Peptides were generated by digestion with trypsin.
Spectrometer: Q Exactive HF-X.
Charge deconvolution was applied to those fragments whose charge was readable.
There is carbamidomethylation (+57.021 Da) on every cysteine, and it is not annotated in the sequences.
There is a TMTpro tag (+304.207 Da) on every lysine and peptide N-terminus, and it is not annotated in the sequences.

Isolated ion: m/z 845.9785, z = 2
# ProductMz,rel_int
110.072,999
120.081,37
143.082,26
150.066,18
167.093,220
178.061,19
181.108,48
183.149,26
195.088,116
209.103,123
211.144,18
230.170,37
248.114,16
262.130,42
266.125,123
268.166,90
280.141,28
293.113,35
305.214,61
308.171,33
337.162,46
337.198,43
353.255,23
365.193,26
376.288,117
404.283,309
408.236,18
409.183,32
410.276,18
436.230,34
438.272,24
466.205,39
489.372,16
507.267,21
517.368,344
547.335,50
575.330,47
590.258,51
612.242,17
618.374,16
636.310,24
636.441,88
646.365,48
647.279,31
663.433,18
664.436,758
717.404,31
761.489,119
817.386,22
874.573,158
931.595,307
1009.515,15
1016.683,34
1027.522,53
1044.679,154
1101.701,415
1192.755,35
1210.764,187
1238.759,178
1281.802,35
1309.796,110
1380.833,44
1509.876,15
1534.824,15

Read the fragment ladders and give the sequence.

With a charge of 2+, the precursor at m/z 845.9785 amounts to 1689.942 Da as a neutral molecule.

Beginning at water plus a proton (19.018), read the y ions from the C-terminus:
y ion 590.258: +571.240 = an unresolved gap
y ion 647.279: +57.021 = G
y ion 817.386: +170.107 = a gap consistent with A + V, or G + L/I
y ion 1027.522: +210.136 = a gap consistent with L/I + P
MH+ exceeds the last y ion by 663.43, corresponding to an unresolved gap

b ions in order from the N-terminus, measured from a proton (1.007):
b1 404.283: +403.276 = V with the terminal +304.21
b2 517.368: +113.085 = L/I
b3 664.436: +147.068 = F
b4 761.489: +97.053 = P
b5 874.573: +113.084 = L/I
b6 931.595: +57.022 = G
b7 1044.679: +113.084 = L/I
b8 1101.701: +57.022 = G
b9 1238.759: +137.058 = H
b10 1309.796: +71.037 = A
b11 1380.833: +71.037 = A
b12 1509.876: +129.043 = E
From the final b ion to the whole peptide (MH+ minus water): 163.06 = Y

Matched to VLFPLGLGHAAEY, 1689.941 Da calc. These steps cannot tell L from I.

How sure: almost certain, 99%
Peak assignments:
- y5, 590.258
- y6, 647.279
- y8, 817.386
- y10, 1027.522
- b1, 404.283
- b2, 517.368
- b3, 664.436
- b4, 761.489
- b5, 874.573
- b6, 931.595
- b7, 1044.679
- b8, 1101.701
- b9, 1238.759
- b10, 1309.796
- b11, 1380.833
- b12, 1509.876
- y2-H2O, 293.113
- y10-H2O, 1009.515
- a1, 376.288
- a2, 489.372
- a3, 636.441
- a7, 1016.683
- a9, 1210.764
- a10, 1281.802
- int AA, 143.082
- int GH-CO, 167.093
- int HA-CO, 181.108
- int PL-CO, 183.149
- int GH, 195.088
- int HA, 209.103
- int PL, 211.144
- int GHA, 266.125
- int PLG, 268.166
- int HAA, 280.141
- int LGH, 308.171
- int GHAA, 337.162
- int GLGH, 365.193
- int HAAE, 409.183
- int PLGLG, 438.272
- int PLGLGH, 575.330
- imm. H, 110.072
- imm. F, 120.081
- intact tag, 305.214